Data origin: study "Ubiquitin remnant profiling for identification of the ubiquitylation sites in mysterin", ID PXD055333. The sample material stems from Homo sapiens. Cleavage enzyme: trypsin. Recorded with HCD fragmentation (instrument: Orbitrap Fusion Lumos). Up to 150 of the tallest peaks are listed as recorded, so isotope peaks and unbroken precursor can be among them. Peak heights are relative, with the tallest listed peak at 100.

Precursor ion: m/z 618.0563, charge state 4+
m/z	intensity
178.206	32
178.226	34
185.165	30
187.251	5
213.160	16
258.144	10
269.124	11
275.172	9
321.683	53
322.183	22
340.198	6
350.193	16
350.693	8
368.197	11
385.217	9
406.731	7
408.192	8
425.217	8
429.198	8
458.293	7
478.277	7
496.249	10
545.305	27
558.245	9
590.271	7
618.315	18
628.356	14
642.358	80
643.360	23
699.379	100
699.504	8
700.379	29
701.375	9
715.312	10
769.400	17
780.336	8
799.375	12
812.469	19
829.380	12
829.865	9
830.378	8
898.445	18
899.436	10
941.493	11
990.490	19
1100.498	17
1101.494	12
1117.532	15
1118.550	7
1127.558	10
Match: VLQHYQESDK[GG]GEELGPGNVQK
ID confidence: near certain, 99%
PTMs: a diglycine remnant of ubiquitin on K10; Chemical formula: C105H165N31O38; Monoisotopic mass: 2468.1932 Da; Precursor mass error: +1.2 ppm; Intensity explained: 65%; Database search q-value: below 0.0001; From protein: Mitochondrial carrier homolog 2 (MTCH2, Q9Y6C9); Taxon: Homo sapiens; Neutral mass: 2468.196 Da; Stretches of unproven order: V1-L2, Q3-H4, Y5-Q6, S8-D9, K10-E13, G17-V19, Q20-K21
Annotated peaks: y2 +QK at 275.172, y5 +GNV at 545.305, y6 +P at 642.358, y6++ at 321.683, y7 +G at 699.379, y7++ at 350.193, y8 +L at 812.469, y8++ at 406.731, b2 +VL at 213.160, b4 +QH at 478.277, b6 +YQ at 769.400, b7 +E at 898.445, b9 +SD at 1100.498, b13++ at 829.380, y2-NH3 at 258.144, a2 at 185.165, internal-PGN at 269.124, internal-GEEL at 429.198, internal-PGNVQ at 496.249, y6++ 13C at 322.183, y7++ 13C at 350.693, y6 13C at 643.360, y7 13C at 700.379, b9 13C at 1101.494